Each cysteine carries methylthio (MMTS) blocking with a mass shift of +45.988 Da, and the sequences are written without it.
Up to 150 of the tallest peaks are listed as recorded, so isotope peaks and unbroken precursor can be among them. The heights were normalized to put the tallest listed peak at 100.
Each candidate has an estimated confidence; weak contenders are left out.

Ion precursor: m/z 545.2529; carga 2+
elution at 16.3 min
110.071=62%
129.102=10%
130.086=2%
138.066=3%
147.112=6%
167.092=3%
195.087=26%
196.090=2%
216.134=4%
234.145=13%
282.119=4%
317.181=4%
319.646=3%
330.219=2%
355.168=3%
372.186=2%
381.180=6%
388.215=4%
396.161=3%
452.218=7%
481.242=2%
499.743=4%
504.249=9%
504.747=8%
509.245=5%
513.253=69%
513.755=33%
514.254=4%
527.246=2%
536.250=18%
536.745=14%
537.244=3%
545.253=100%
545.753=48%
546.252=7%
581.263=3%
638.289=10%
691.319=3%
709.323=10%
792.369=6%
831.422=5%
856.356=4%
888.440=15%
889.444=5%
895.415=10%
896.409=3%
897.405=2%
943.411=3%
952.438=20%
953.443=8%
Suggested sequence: HGSNLEAM(+15.99)SK (high)
Modifications: oxidation on M8
Precursor error: -0.7 ppm
Backbone bonds with an ion: 9 of 9
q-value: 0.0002
Measured neutral mass: 1088.491 Da
Residues whose order the peaks leave open: none
Peak assignments: 545.253 [precursor++], 513.253 [precursor-CH4SO++], 110.071 [Imm-H], 545.753 [precursor++ iso1], 513.755 [precursor-CH4SO++ iso1], 195.087 [b2], 952.438 [y9], 536.250 [precursor-H2O++], 888.440 [y9-CH4SO], 234.145 [y2], 895.415 [y8], 129.102 [y1-H2O], 638.289 [b6], 709.323 [b7], 953.443 [y9 iso1], 452.218 [y4], 546.252 [precursor++ iso2], 147.112 [y1], 381.180 [y3], 509.245 [b5], 889.444 [y9-CH4SO iso1], 831.422 [y8-CH4SO], 514.254 [precursor-CH4SO++ iso2], 216.134 [y2-H2O], 282.119 [b3], 856.356 [b8], 317.181 [y3-CH4SO], 319.646 [b6++], 167.092 [a2], 396.161 [b4], 355.168 [b7++], 691.319 [b7-H2O], 581.263 [y5], 130.086 [y1-NH3], 196.090 [b2 iso1], 372.186 [internal GSNL]

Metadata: organism=Rattus norvegicus. Recorded for this sample: strain: BXH6 recombinant inbred; material: liver; genotype: Tuft1 nonsense mutant. Protein digestion was performed with trypsin. Measured on Orbitrap Exploris 480 (HCD).